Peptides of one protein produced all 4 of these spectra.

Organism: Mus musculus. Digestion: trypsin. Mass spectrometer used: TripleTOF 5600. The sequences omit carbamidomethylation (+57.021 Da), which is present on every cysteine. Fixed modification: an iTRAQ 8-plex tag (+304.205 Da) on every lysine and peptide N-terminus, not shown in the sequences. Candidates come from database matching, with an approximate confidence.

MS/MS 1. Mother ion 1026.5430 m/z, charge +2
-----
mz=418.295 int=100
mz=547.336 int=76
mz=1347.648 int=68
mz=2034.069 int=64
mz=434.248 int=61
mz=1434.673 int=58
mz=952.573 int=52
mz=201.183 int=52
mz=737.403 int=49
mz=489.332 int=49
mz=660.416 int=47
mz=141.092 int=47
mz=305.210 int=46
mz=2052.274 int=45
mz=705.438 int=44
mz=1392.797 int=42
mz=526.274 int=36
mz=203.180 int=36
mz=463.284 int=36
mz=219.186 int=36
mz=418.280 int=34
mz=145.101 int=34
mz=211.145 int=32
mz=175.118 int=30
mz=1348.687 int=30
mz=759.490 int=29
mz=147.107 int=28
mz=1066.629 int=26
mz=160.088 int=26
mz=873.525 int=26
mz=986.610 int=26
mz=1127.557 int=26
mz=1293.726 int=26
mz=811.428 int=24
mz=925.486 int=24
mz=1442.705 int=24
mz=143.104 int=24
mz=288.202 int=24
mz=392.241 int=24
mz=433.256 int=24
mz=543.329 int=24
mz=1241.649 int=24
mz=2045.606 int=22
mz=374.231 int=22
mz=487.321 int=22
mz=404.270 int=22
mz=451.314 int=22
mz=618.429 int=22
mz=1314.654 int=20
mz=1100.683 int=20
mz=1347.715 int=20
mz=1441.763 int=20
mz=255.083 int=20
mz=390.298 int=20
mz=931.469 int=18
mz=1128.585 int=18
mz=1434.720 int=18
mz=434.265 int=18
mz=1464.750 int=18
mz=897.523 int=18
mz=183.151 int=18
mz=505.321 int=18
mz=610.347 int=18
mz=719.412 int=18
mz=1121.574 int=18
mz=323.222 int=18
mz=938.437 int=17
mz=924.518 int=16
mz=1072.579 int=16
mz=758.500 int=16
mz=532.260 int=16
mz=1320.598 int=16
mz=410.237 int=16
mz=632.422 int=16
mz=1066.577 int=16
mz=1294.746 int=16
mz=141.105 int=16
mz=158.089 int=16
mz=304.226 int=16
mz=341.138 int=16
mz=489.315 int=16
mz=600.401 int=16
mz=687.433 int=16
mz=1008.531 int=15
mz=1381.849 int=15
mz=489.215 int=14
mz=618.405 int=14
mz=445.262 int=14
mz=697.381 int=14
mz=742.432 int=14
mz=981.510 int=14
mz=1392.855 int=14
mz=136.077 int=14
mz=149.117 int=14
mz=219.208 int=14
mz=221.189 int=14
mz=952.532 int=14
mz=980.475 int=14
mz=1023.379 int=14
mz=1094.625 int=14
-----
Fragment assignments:
* 175.118 = y1+ +R
* 1121.574 = y9+
* 1347.648 = y11+ +PE
* 1434.673 = y12+ +S
* 418.295 = b1+ +I
* 505.321 = b2+ +S
* 618.405 = b3+ +L
* 705.438 = b4+ +S
* 1094.625 = b7+ +PEY
* 158.089 = y1-NH3+
* 487.321 = b2-H2O+
* 600.401 = b3-H2O+
* 687.433 = b4-H2O+
* 390.298 = a1+
* 136.077 = imm. Y
* 305.210 = intact tag
ID: ISLSPEYVYSVSTFR (99%)
Looks chimeric with: SAFSNLFGGEPLSYTR/2 at m/z 1025.54, with b3+ 610.347, b4+ 697.381, b8+ 1128.585, b10+ 1314.654

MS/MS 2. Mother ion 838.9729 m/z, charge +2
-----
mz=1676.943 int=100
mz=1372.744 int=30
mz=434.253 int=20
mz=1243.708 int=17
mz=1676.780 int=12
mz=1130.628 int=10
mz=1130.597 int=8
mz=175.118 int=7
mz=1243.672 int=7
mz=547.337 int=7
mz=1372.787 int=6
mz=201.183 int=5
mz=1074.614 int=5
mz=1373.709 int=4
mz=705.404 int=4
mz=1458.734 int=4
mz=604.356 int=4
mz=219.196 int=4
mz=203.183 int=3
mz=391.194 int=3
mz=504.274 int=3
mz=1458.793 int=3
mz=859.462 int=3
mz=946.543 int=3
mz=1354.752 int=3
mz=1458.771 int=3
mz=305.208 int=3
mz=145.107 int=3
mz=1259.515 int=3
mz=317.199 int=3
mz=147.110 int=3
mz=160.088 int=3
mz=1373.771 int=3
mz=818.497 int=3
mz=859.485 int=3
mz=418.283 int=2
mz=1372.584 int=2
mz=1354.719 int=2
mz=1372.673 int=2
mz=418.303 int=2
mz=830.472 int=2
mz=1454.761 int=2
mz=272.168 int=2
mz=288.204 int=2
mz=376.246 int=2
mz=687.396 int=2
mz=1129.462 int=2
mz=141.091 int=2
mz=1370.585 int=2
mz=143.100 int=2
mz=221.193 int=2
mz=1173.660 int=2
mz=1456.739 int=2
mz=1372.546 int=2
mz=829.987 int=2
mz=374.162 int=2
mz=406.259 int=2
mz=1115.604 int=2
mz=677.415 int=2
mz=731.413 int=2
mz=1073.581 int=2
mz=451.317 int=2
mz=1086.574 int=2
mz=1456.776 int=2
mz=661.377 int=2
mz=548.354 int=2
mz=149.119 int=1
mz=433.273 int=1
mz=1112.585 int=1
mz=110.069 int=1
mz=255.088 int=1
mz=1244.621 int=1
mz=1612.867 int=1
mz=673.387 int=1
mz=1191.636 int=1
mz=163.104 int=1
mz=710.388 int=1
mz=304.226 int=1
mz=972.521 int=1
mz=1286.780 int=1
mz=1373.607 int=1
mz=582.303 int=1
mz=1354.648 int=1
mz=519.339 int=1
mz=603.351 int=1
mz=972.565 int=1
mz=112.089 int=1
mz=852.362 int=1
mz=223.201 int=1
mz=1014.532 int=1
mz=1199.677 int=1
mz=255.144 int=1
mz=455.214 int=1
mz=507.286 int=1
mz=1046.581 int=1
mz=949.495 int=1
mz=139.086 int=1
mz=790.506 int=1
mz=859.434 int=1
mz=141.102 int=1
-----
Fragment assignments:
* 175.118 = y1+ +R
* 391.194 = y3+ +SE
* 504.274 = y4+ +I
* 603.351 = y5+ +V
* 731.413 = y6+ +Q
* 859.462 = y7+ +Q
* 972.565 = y8+ +I
* 1073.581 = y9+ +T
* 1130.628 = y10+ +G
* 1243.708 = y11+ +L
* 434.253 = b1+ +E
* 547.337 = b2+ +L
* 604.356 = b3+ +G
* 705.404 = b4+ +T
* 818.497 = b5+ +I
* 946.543 = b6+ +Q
* 1074.614 = b7+ +Q
* 1173.660 = b8+ +V
* 1286.780 = b9+ +I
* 1373.771 = b10+ +S
* 374.162 = y3-NH3+
* 1112.585 = y10-H2O+
* 687.396 = b4-H2O+
* 406.259 = a1+
* 519.339 = a2+
* 677.415 = a4+
* 829.987 = prec-H2O++
* 830.472 = prec-NH3++
* 1676.943 = prec+
ID: ELGTIQQVISER (99%)

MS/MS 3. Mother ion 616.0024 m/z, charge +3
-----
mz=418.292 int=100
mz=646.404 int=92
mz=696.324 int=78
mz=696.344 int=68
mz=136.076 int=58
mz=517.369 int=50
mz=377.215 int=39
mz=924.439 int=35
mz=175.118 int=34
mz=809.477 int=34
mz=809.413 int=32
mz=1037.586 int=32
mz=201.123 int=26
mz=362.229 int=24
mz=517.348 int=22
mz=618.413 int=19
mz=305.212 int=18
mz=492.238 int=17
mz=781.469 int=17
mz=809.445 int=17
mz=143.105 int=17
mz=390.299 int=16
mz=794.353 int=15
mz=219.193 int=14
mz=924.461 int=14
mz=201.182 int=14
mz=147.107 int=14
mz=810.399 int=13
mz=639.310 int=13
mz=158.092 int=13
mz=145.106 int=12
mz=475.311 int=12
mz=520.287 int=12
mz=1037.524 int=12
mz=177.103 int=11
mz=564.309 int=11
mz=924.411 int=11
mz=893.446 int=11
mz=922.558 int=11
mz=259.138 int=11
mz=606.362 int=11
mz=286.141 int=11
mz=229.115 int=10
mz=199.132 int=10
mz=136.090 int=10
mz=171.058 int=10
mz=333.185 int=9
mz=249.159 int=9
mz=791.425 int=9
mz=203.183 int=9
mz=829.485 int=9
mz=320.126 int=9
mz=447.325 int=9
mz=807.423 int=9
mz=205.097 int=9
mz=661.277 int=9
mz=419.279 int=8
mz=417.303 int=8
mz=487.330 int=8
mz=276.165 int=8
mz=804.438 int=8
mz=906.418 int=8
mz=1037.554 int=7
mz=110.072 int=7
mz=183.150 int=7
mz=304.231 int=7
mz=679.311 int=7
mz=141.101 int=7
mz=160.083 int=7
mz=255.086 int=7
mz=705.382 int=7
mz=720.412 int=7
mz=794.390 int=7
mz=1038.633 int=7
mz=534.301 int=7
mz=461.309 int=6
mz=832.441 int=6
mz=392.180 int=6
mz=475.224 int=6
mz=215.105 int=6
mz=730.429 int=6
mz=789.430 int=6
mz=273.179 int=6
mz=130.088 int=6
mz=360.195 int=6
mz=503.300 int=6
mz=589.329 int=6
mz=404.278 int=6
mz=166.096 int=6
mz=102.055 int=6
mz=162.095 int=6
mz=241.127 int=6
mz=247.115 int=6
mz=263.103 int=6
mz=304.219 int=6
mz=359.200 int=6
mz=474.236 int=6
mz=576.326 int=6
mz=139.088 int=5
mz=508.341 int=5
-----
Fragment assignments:
* 175.118 = y1+ +R
* 276.165 = y2+ +T
* 377.215 = y3+ +T
* 492.238 = y4+ +D
* 639.310 = y5+ +F
* 696.324 = y6+ +G
* 809.413 = y7+ +I
* 924.439 = y8+ +D
* 1037.524 = y9+ +L
* 418.292 = b1+ +I
* 517.369 = b2+ +V
* 646.404 = b3+ +E
* 809.477 = b4+ +Y
* 922.558 = b5+ +L
* 1037.586 = b6+ +D
* 158.092 = y1-NH3+
* 259.138 = y2-NH3+
* 359.200 = y3-H2O+
* 360.195 = y3-NH3+
* 474.236 = y4-H2O+
* 475.224 = y4-NH3+
* 679.311 = y6-NH3+
* 906.418 = y8-H2O+
* 390.299 = a1+
* 618.413 = a3+
* 781.469 = a4+
* 177.103 = int. GF-CO
* 205.097 = int. GF
* 263.103 = int. FD
* 286.141 = int. DIG
* 320.126 = int. GFD
* 392.180 = int. VEY
* 102.055 = imm. E
* 136.076 = imm. Y
* 305.212 = intact tag
ID: IVEYLDIGFDTTR (99%)

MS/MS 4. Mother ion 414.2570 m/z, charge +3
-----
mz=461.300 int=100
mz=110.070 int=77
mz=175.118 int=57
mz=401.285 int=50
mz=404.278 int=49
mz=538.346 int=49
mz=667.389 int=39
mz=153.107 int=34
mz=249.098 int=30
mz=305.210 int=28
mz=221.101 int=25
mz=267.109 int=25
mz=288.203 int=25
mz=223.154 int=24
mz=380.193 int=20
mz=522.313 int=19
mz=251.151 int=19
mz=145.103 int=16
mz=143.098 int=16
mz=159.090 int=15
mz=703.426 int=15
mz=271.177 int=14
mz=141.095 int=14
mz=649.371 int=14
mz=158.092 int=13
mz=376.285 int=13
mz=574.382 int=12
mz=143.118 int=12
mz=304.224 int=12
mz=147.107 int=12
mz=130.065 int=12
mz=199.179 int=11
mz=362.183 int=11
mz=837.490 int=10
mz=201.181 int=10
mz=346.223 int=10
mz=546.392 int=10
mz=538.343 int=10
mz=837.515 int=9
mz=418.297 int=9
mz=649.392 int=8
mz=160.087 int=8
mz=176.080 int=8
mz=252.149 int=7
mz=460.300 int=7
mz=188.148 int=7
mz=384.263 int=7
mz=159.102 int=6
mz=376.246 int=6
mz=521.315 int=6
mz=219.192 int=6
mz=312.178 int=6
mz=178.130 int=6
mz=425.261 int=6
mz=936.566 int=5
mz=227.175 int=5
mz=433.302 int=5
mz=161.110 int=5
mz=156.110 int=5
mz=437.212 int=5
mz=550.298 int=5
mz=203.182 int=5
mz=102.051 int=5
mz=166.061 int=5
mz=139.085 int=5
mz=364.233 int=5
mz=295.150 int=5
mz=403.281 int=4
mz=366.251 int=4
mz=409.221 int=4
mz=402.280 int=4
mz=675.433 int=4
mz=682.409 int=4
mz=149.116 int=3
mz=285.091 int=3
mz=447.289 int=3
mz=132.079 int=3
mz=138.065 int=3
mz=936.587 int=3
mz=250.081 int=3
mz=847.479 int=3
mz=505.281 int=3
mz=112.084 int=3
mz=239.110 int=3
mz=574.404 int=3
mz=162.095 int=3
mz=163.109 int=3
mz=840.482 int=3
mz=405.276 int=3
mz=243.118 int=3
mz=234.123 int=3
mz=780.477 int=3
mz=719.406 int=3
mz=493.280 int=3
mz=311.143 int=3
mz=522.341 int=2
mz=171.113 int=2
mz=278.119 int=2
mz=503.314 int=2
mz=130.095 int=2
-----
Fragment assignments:
* 175.118 = y1+ +R
* 288.203 = y2+ +L
* 401.285 = y3+ +L
* 538.346 = y4+ +H
* 667.389 = y5+ +E
* 780.477 = y6+ +I
* 837.490 = y7+ +G
* 404.278 = b1+ +V
* 461.300 = b2+ +G
* 574.382 = b3+ +I
* 703.426 = b4+ +E
* 840.482 = b5+ +H
* 158.092 = y1-NH3+
* 271.177 = y2-NH3+
* 384.263 = y3-NH3+
* 521.315 = y4-NH3+
* 649.371 = y5-H2O+
* 376.285 = a1+
* 433.302 = a2+
* 546.392 = a3+
* 675.433 = a4+
* 143.118 = int. GI-CO
* 171.113 = int. GI
* 199.179 = int. LL-CO
* 223.154 = int. HL-CO
* 227.175 = int. LL
* 249.098 = int. EH-H2O
* 251.151 = int. HL
* 267.109 = int. EH
* 362.183 = int. IEH-H2O
* 364.233 = int. HLL
* 380.193 = int. IEH
* 437.212 = int. GIEH
* 110.070 = imm. H
* 305.210 = intact tag
ID: VGIEHLLR (99%)

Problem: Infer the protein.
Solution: Collagen alpha-3(VI) chain (Col6a3, E9PWQ3).